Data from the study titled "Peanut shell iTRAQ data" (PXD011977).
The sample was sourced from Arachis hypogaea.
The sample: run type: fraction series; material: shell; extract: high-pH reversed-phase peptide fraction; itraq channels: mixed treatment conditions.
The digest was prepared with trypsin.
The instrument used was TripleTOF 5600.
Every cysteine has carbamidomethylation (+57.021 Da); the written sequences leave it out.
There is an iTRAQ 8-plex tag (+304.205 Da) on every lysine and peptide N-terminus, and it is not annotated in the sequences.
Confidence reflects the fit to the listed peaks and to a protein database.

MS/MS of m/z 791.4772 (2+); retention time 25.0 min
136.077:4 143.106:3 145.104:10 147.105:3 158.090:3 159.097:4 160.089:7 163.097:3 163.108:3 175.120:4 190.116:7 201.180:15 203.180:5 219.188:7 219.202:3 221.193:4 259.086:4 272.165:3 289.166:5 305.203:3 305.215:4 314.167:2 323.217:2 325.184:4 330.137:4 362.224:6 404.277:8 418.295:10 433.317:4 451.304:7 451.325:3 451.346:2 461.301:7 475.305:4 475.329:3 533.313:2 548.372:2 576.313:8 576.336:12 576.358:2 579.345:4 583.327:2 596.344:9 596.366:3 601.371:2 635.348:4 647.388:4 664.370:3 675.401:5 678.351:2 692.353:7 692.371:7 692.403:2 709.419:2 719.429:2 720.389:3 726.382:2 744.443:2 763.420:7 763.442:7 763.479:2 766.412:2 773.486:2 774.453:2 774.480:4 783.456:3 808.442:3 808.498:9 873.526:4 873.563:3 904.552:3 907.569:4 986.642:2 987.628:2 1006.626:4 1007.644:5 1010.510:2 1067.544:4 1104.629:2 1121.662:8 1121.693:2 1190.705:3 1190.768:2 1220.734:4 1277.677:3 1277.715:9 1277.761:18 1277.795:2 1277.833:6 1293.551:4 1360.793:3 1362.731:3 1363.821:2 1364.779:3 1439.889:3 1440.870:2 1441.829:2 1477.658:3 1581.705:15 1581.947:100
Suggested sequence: GVDVVVIPAGVPR
Est. probability: 99%
PTMs: only the fixed ones
Calculated mass: 1580.9557 Da
Intensity explained: 34%
Bond coverage: 8 of 12
Neutral mass: 1580.940 Da
Fragment matches: precursor = 1581.947 | b3 = 576.336 | y6 = 596.344 | y8 = 808.498 | y11 = 1121.662 | b2 = 461.301 | b4 = 675.401 | y12 = 1220.734 | y9 = 907.569 | b6 = 873.526 | y1 = 175.120 | b5 = 774.480 | y10 = 1006.626 | y1-NH3 = 158.090 | y11-NH3 = 1104.629 | y7-NH3 = 692.403